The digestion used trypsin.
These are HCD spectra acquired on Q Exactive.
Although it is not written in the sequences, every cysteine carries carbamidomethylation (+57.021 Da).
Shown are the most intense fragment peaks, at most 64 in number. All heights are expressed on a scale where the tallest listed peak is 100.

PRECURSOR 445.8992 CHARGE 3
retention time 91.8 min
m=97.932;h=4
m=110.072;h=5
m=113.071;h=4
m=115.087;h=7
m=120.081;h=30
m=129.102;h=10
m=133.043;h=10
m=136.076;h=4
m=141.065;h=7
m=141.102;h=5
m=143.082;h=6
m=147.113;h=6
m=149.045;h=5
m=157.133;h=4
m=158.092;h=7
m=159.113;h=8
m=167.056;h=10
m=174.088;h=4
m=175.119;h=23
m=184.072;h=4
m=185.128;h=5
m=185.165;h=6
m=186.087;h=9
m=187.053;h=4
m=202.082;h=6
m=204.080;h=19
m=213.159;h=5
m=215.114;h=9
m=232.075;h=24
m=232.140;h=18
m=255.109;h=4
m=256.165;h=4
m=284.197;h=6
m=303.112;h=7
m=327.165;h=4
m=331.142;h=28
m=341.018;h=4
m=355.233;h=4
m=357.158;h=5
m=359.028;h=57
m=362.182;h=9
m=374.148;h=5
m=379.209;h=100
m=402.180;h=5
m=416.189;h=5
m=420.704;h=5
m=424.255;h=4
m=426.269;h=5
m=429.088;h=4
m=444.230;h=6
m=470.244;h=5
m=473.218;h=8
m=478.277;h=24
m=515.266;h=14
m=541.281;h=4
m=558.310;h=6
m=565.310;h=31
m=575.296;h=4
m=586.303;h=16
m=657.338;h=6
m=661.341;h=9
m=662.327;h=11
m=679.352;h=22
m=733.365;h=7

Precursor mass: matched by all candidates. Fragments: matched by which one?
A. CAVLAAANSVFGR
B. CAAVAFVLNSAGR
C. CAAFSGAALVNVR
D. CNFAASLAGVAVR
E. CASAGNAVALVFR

A.

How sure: confident
Matched peaks: y1 175.119, y2 232.140, y3 379.209, y4 478.277, y5 565.310, y6 679.352, b2 232.075, b3 331.142, b4 444.230, b5 515.266, b6 586.303, b7 657.338, y1-NH3 158.092, y2-NH3 215.114, y3-NH3 362.182, y6-H2O 661.341, y6-NH3 662.327, y7-NH3 733.365, a1 133.043, a2 204.080, a6 558.310, AA-CO internal 115.087, AA internal 143.082, LA-CO internal 157.133, NS-CO internal 174.088, NS-H2O internal 184.072, LA internal 185.128, VL-CO internal 185.165, AN internal 186.087, NS internal 202.082, VL internal 213.159, LAA internal 256.165, AVL internal 284.197, AVLA internal 355.233, F immonium 120.081